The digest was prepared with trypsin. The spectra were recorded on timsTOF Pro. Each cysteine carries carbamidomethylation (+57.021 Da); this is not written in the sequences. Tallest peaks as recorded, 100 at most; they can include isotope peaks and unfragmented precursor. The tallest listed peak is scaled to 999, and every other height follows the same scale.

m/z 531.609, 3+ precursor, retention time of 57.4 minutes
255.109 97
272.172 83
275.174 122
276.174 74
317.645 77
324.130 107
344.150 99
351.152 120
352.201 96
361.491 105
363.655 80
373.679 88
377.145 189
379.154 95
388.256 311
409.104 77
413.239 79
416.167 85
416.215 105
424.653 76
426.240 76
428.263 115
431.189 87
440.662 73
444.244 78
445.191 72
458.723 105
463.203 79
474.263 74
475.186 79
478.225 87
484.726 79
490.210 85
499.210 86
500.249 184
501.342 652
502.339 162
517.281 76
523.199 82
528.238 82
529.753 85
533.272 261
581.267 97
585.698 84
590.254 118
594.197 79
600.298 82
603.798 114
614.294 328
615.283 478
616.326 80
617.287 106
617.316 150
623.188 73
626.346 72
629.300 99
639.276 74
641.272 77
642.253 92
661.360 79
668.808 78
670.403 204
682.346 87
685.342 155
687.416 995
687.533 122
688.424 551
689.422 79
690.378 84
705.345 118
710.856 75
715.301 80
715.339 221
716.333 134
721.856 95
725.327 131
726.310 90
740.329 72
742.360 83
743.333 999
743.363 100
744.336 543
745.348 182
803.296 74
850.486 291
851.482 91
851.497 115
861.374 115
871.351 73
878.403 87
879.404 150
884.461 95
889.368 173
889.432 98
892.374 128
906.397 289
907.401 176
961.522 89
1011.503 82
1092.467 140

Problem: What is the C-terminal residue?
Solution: Residue: lysine (K).

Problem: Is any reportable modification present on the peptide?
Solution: No modifications to list.

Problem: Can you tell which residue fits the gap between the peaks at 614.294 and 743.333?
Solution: The gap equals 129.039 and corresponds to glutamate (E), which has a residue mass of 129.043.

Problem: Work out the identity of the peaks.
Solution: 275.174 y2, 388.256 y3, 501.342 y4, 687.416 y5, 850.486 y6, 500.249 b4, 614.294 b5, 743.333 b6, 906.397 b7, 1092.467 b8, 670.403 y5-NH3, 961.522 y7-H2O, 255.109 b2-NH3, 725.327 b6-H2O, 726.310 b6-NH3, 363.655 b6-NH3(2+), 889.368 b7-NH3, 445.191 b7-NH3(2+), 715.339 b11-NH3(2+), 878.403 a7, 688.424 y5 iso1, 689.422 y5 iso2, 744.336 b6 iso1, 851.482 y6 iso1, 907.401 b7 iso1

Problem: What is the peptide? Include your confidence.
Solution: {"DRLDNEYWLLQK": 0.99}